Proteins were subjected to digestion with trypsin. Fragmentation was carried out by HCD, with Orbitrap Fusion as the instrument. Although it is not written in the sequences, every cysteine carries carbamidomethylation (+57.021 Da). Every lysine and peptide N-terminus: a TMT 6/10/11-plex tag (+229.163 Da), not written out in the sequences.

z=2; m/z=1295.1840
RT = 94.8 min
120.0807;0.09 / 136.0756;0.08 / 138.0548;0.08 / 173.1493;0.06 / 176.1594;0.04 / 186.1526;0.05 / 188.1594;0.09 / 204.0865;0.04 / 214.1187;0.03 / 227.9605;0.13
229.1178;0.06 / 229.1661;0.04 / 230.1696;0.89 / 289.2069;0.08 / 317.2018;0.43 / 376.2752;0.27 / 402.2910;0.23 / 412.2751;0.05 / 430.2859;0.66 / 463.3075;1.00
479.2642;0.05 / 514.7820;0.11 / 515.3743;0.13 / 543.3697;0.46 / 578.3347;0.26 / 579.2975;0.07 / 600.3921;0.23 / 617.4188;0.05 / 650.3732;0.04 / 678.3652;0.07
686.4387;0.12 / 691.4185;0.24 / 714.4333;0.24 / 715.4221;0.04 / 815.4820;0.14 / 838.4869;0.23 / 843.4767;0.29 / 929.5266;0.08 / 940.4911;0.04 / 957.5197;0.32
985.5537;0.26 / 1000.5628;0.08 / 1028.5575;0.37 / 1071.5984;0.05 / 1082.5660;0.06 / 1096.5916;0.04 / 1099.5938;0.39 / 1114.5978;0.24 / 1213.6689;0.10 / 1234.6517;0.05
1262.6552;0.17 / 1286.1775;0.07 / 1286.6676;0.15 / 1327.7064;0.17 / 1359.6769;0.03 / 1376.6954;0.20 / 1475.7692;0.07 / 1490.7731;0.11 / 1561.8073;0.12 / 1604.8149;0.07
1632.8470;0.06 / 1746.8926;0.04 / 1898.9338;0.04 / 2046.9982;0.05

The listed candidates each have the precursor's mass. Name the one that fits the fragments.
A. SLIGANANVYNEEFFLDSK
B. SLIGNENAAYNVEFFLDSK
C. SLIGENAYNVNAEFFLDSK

Choice B (SLIGNENAAYNVEFFLDSK).

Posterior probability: 0.99
Annotated peaks:
ion	m/z
y1	376.2752
y2	463.3075
y3	578.3347
y4	691.4185
y5	838.4869
y6	985.5537
y7	1114.5978
y8	1213.6689
y9	1327.7064
y10	1490.7731
y11	1561.8073
y12	1632.8470
y13	1746.8926
y16	2046.9982
b1	317.2018
b2	430.2859
b3	543.3697
b4	600.3921
b5	714.4333
b6	843.4767
b7	957.5197
b8	1028.5575
b9	1099.5938
b10	1262.6552
b11	1376.6954
b12	1475.7692
b13	1604.8149
b15	1898.9338
y7-H2O	1096.5916
b2-H2O	412.2751
b7-NH3	940.4911
b9-NH3	1082.5660
b11-NH3	1359.6769
a1	289.2069
a2	402.2910
a3	515.3743
a5	686.4387
a6	815.4820
a7	929.5266
a8	1000.5628
a9	1071.5984
precursor-H2O(2+)	1286.1775
precursor-NH3(2+)	1286.6676
internal-NV	214.1187
internal-VE	229.1178
immonium F	120.0807
immonium Y	136.0756
tag ion	230.1696